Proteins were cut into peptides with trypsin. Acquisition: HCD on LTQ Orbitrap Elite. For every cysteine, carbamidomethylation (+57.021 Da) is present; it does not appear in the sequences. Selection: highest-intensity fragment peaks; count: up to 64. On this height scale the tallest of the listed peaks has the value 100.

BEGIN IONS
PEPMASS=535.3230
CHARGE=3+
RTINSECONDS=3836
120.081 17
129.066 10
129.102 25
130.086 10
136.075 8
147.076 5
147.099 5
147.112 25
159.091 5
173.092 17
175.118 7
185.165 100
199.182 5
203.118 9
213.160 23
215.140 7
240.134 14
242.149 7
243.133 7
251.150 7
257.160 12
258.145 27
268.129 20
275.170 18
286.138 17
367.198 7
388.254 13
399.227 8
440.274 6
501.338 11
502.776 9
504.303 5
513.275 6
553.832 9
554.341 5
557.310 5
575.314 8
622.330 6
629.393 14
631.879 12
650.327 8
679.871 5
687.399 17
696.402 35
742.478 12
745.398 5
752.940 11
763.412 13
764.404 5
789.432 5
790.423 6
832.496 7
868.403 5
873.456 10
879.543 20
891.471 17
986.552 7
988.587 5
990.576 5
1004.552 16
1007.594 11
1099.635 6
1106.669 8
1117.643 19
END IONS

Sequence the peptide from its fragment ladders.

Precursor m/z = 535.3230, charge = 3+, neutral mass = 1602.947 Da.

Start at 19.018 (water plus a proton) and follow the y series from the C-terminus:
y1 147.112: +128.094 = K
y2 275.170: +128.058 = Q
y3 388.254: +113.084 = L/I
y4 501.338: +113.084 = L/I
y5 629.393: +128.055 = Q
y6 742.478: +113.085 = L/I
y7 879.543: +137.065 = H
y8 1007.594: +128.051 = Q
y9 1106.669: +99.075 = V
Last y ion to MH+: 497.29 = a gap that this step does not resolve

From these steps alone: [gap 497.29]VQHLQLLQK. Any L could be I.

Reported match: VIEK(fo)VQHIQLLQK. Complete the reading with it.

497.29 Da is VIEK(fo), whose residues add up to 497.285.
Total: 1602.946 Da calculated, 1602.947 Da from the precursor.

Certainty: very likely
Peak identities: 147.11 -> y1, 275.17 -> y2, 388.25 -> y3, 501.34 -> y4, 629.39 -> y5, 742.48 -> y6, 879.54 -> y7, 440.27 -> y7(2+), 1007.59 -> y8, 504.30 -> y8(2+), 1106.67 -> y9, 553.83 -> y9(2+), 631.88 -> y10(2+), 696.40 -> y11(2+), 752.94 -> y12(2+), 213.16 -> b2, 129.10 -> y1-H2O, 130.09 -> y1-NH3, 257.16 -> y2-H2O, 258.15 -> y2-NH3, 990.58 -> y8-NH3, 687.40 -> y11-H2O(2+), 185.17 -> a2, 215.14 -> int IE-CO, 242.15 -> int IQ, 243.13 -> int IE, 251.15 -> int HI, 268.13 -> int EK(fo)-H2O, 286.14 -> int EK(fo)